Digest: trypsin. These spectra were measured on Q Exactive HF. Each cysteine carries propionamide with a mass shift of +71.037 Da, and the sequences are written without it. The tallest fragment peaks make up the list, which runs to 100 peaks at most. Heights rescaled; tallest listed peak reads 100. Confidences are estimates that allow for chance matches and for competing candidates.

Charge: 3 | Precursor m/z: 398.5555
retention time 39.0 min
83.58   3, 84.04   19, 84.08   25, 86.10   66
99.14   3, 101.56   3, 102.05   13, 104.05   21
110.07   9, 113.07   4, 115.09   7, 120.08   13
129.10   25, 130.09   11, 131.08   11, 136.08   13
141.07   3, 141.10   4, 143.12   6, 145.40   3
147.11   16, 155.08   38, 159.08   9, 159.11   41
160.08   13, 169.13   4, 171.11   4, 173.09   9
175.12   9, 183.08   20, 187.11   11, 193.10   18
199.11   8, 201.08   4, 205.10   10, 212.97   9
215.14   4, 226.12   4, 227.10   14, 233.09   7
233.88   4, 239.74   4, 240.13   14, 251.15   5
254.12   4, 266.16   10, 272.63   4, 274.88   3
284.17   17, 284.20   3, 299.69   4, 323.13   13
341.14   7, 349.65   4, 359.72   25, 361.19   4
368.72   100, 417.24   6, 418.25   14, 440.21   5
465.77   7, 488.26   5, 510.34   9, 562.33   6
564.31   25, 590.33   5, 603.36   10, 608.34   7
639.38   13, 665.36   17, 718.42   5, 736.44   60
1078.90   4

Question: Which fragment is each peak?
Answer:
147.11	y(1) +K
284.17	y(2) +H
510.34	y(4) +LL
639.38	y(5) +E
736.44	y(6) +P
368.72	y(6)^2
418.25	y(7)^2 +V
201.08	b(2) +EA
129.10	y(1)-18
130.09	y(1)-17
266.16	y(2)-18
718.42	y(6)-18
359.72	y(6)-18^2
183.08	b(2)-18
254.12	b(3)-18
341.14	b(4)-18
440.21	b(5)-18
102.05	a(1)
173.09	a(2)
131.08	internal-AS-28
141.07	internal-AS-18
159.08	internal-AS
159.11	internal-SV-28
187.11	internal-SV
199.11	internal-PE-28
227.10	internal-PE
251.15	internal-LH
84.04	imm E-18
84.08	imm K-17
86.10	imm L/I
110.07	imm H

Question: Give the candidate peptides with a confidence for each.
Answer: EAASVPELLHK
Conf.: 99%

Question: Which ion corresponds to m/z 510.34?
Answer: The ion at m/z 510.34 is y(4), corresponding to the last 4 residues (LLHK), charge 1+.

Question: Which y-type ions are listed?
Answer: y1, y2, y4, y5, y6 and y7.

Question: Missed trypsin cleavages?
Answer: No missed cleavages.